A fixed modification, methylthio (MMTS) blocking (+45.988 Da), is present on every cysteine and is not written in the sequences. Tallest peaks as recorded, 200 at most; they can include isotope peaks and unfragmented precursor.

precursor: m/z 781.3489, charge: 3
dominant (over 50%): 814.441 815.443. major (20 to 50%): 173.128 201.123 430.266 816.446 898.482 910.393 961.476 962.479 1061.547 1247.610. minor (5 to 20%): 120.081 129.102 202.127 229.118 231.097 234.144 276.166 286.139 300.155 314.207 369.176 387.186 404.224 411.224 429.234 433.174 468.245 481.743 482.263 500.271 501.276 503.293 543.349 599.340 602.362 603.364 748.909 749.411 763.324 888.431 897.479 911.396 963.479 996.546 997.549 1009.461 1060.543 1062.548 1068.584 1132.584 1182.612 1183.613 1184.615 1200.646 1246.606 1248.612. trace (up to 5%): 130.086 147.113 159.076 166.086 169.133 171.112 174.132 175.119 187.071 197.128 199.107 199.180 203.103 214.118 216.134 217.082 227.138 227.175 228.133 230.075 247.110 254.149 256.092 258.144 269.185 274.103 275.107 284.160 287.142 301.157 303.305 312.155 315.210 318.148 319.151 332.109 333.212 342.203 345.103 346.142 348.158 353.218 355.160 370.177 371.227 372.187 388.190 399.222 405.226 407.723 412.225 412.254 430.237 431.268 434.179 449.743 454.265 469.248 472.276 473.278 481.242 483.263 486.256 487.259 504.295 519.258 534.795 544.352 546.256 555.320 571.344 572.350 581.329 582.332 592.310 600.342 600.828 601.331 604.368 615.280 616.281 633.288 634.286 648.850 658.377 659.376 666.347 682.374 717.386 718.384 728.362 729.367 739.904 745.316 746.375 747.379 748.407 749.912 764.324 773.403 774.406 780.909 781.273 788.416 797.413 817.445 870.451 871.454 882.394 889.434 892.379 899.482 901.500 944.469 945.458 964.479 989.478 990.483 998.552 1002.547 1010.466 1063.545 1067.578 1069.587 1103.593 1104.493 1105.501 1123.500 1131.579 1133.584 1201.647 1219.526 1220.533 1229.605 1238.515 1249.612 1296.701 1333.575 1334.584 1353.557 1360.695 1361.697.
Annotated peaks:
147.11 → y1
234.14 → y2
333.21 → y3
430.27 → y4
543.35 → y5
658.38 → y6
773.40 → y7
888.43 → y8
989.48 → y9
1219.53 → y11
1333.58 → y12
372.19 → b4
519.26 → b5
634.29 → b6
763.32 → b7
910.39 → b8
1009.46 → b9
1123.50 → b10
1353.56 → b12
129.10 → y1-H2O
130.09 → y1-NH3
216.13 → y2-H2O
412.25 → y4-H2O
355.16 → b4-NH3
745.32 → b7-H2O
892.38 → b8-H2O
882.39 → a8
120.08 → imm(F)
431.27 → y4 13C
544.35 → y5 13C
764.32 → b7 13C
774.41 → y7 13C
889.43 → y8 13C
911.40 → b8 13C
990.48 → y9 13C
1010.47 → b9 13C
1220.53 → y11 13C
1334.58 → y12 13C
Peptide matches:
#1 KGGEFDEFVNDDTDDDLPVSK	0.99
PTMs: none
Elemental formula: C100H148N24O41
Share of listed intensity explained: 16%
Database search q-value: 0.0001
Protein match: RNA polymerase-associated protein CTR9 homolog (Ctr9, Q62018)
Organism: Mus musculus
Order not shown by the fragments: K1-E4

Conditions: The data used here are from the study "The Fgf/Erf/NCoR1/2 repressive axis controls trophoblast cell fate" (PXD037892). The sample comes from Mus musculus. Sample details: strain: TSGFP trophoblast stem cell line; material: trophoblast stem cells; genotype: Tbl1x-3xFlag overexpression; treatment: PD0325901; dose: 3 µM; extract: anti-FLAG co-immunoprecipitation of nuclear extract, on-bead digest; method: Q Exactive HF. Enzymatic digestion was performed using trypsin. MS/MS fragmentation: HCD.